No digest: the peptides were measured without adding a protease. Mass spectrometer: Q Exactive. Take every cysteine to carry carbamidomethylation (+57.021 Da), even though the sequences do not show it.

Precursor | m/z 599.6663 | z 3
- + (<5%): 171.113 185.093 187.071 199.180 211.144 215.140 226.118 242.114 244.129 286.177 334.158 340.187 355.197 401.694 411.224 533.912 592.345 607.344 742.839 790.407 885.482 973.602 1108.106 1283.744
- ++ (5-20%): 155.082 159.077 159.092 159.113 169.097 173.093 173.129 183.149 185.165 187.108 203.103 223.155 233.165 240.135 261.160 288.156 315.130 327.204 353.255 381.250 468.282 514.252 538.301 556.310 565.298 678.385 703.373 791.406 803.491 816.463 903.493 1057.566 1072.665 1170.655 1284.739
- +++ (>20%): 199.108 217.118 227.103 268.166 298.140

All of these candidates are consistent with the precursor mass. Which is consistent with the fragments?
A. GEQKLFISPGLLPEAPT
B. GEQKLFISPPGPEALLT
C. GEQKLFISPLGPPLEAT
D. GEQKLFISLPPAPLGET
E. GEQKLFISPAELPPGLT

A fits best.

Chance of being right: 99%
Marked peaks: 155.082 int PG; 159.077 a2; 169.097 int AP; 171.113 int GL; 183.149 int LP-CO; 185.093 int SP; 187.071 b2; 199.108 y2-H2O; 211.144 int LP; 217.118 y2; 227.103 int PE; 233.165 int LF-CO; 242.114 int SPG; 261.160 int LF; 268.166 int PGL; 288.156 y3; 298.140 int PEA; 315.130 b3; 340.187 int LPE; 355.197 int ISPG; 381.250 int PGLL; 411.224 int LPEA; 514.252 y5; 538.301 b5-H2O; 556.310 b5; 607.344 int PGLLPE; 703.373 b6; 816.463 b7; 885.482 b8-H2O; 903.493 b8; 1057.566 b10; 1170.655 b11; 1283.744 b12